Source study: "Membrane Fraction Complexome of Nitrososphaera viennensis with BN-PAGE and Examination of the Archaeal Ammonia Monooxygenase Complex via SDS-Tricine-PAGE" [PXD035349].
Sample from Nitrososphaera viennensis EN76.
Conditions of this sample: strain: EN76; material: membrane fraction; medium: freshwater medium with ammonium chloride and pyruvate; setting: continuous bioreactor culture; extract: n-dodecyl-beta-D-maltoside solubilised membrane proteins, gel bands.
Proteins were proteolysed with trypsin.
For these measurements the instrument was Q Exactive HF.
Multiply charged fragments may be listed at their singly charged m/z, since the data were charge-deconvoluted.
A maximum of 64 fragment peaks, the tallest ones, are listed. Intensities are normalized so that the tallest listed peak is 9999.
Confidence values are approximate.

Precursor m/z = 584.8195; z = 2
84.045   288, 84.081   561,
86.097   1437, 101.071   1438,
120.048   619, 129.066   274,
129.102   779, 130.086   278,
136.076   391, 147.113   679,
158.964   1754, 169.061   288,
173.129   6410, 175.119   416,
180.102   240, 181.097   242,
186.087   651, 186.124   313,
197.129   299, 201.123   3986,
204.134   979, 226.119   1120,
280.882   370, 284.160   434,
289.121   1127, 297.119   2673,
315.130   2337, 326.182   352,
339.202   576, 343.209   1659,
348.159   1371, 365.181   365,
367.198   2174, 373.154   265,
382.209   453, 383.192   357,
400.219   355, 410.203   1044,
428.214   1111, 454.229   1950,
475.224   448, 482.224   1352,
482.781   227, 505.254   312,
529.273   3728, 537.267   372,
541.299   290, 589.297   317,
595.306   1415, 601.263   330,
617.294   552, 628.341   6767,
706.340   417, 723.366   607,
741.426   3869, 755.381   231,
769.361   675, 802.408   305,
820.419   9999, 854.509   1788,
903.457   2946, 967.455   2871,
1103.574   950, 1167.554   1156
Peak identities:
y1+: 175.119
y3+: 343.209
y5+: 529.273
y6+: 628.341
y7+: 741.426
y8+: 854.509
b3+: 315.130
b4+: 428.214
b5+: 541.299
y3-NH3+: 326.182
y9-H2O++: 482.781
b2-H2O+: 169.061
b3-H2O+: 297.119
b4-H2O+: 410.203
a4+: 400.219
int. VGEP: 383.192
Imm-E-H2O: 84.045
Imm-L/I: 86.097
Imm-Q: 101.071
Sequence: EGQLIVGEPAR
Confidence in the match: secure
Modifications: none
Mass error: -0.3 ppm
Intensity explained: 36%
Order not fixed by the main ion series: E1-Q3, G7-E8, P9-A10